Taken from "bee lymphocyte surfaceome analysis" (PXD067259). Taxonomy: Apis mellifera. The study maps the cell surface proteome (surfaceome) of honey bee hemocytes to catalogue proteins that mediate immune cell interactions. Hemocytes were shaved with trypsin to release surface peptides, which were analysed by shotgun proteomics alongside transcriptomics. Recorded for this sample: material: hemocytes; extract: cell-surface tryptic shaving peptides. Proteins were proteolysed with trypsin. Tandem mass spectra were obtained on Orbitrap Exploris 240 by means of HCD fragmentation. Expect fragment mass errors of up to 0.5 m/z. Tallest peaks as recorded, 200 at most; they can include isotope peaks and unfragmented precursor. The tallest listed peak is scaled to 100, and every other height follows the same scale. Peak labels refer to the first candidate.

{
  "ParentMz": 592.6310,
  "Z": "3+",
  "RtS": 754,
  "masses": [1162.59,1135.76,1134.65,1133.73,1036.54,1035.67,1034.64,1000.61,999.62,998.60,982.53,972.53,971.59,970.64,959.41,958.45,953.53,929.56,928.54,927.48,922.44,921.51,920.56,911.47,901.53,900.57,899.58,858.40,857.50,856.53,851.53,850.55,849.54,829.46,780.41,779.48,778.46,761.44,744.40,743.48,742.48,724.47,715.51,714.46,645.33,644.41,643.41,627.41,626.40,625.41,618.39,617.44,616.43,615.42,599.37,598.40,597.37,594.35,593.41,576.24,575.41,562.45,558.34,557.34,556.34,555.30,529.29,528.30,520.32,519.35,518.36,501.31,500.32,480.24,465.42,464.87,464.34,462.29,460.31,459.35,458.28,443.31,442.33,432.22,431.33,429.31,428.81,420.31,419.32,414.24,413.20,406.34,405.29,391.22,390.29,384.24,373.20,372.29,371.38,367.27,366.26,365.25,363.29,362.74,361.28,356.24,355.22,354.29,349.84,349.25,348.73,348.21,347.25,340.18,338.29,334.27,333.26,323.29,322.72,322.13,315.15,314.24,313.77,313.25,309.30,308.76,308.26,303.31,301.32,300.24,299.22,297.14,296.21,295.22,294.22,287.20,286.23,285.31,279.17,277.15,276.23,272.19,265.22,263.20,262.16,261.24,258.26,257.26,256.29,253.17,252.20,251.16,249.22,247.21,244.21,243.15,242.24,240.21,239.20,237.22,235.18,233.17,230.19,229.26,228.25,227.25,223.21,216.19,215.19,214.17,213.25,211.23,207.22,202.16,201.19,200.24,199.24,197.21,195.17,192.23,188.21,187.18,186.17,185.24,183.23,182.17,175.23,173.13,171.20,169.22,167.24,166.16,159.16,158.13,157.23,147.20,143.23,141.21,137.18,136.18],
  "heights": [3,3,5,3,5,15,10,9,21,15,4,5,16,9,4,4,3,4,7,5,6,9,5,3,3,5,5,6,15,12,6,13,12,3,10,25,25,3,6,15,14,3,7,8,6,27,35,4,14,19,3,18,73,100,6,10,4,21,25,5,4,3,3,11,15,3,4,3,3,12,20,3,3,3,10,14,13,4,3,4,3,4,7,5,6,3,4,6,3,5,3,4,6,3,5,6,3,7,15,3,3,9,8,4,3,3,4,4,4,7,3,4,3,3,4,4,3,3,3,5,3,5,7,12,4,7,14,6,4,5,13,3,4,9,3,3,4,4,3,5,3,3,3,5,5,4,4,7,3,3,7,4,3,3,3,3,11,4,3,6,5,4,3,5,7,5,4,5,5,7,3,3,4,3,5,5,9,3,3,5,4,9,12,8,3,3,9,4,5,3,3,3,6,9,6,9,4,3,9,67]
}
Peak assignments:
immonium Y: 136.18
y1-17: 158.13
y1: 175.23
b3(2+): 186.17
b2: 256.29
y3: 303.31
y6(2+): 308.26
b3: 371.38
y4: 431.33
b4: 442.33
b9(2+): 464.34
y5: 518.36
b5: 556.34
y6-17: 598.40
y6: 615.42
b6-18: 625.41
b6: 643.41
b7: 742.48
y7: 778.46
y8: 849.54
b8: 856.53
y9: 920.56
b10: 998.60
y10: 1034.64
Best hit: RVDANSVNAAYPSQAGR
Certainty: almost certain, 99%
Modified residues: none | Monoisotopic mass: 1774.8711 Da | Precursor error: +0.1 ppm | Backbone bonds with an ion: 14 of 16 | Stretches of unproven order: R1-V2, A15-G16